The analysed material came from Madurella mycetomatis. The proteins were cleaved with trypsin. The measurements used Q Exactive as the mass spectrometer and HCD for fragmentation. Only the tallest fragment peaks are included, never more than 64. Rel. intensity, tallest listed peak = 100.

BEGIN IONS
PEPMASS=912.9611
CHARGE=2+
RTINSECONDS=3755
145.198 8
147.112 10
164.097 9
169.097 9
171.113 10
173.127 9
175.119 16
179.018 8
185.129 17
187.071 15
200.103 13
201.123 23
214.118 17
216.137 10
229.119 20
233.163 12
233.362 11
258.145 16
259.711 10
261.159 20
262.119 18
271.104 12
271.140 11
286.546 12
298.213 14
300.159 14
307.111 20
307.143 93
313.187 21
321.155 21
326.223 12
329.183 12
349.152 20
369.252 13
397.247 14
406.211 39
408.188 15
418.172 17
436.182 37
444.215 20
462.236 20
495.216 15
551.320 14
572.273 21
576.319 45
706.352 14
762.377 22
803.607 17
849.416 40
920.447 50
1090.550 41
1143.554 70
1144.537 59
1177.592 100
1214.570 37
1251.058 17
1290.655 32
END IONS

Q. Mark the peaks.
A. 147.11 is y1, 169.10 is b2-H2O, 258.15 is internal ISG, 262.12 is internal GGF, 307.14 is y2, 329.18 is internal SGLA, 349.15 is internal SGGF, 406.21 is y3, 576.32 is y5, 762.38 is y7, 849.42 is y8, 920.45 is y9, 1090.55 is y11, 1177.59 is y12, 1290.66 is y13

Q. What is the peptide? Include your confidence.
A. VSSGGFISGLASGEGLVC(cam)K
Certainty: confident

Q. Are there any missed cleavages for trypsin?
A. Zero.

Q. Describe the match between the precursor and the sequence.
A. Expected m/z 912.9617; deviation -0.6 ppm.